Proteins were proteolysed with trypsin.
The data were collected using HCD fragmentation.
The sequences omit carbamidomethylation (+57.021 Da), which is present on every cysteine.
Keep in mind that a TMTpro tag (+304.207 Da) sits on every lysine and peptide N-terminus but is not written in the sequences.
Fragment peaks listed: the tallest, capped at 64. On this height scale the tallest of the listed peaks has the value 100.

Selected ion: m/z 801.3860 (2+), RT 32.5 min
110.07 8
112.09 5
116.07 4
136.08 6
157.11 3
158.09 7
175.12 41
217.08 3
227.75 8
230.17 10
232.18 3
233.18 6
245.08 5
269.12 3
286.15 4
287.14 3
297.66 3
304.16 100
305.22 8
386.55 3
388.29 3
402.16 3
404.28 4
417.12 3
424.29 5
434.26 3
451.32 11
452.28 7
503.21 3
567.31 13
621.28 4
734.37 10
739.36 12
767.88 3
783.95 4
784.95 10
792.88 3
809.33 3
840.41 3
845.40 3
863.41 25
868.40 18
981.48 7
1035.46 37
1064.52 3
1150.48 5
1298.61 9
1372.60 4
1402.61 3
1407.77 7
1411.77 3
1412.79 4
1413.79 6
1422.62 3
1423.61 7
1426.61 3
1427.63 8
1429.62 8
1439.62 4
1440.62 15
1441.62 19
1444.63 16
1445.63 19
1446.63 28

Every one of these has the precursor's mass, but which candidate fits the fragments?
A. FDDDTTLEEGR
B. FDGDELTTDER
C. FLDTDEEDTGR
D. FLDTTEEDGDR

Candidate B. For the b and y ions, the match counts are 6 for A, 13 for B, 4 for C and 4 for D.

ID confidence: 99%
Annotation: immonium R-NH3 (112.09), y1-H2O (157.11), y1-NH3 (158.09), y1 (175.12), int. TD (217.08), int. DE (245.08), y2-H2O (286.15), y2-NH3 (287.14), y2 (304.16), cleaved tag (305.22), y3-NH3 (402.16), int. DGDE (417.12), a1 (424.29), b1 (452.28), y4-NH3 (503.21), b2 (567.31), y5 (621.28), y6 (734.37), b4 (739.36), a5 (840.41), y7-H2O (845.40), y7 (863.41), b5 (868.40), b6 (981.48), y9 (1035.46), b7-H2O (1064.52), y10 (1150.48), b9 (1298.61)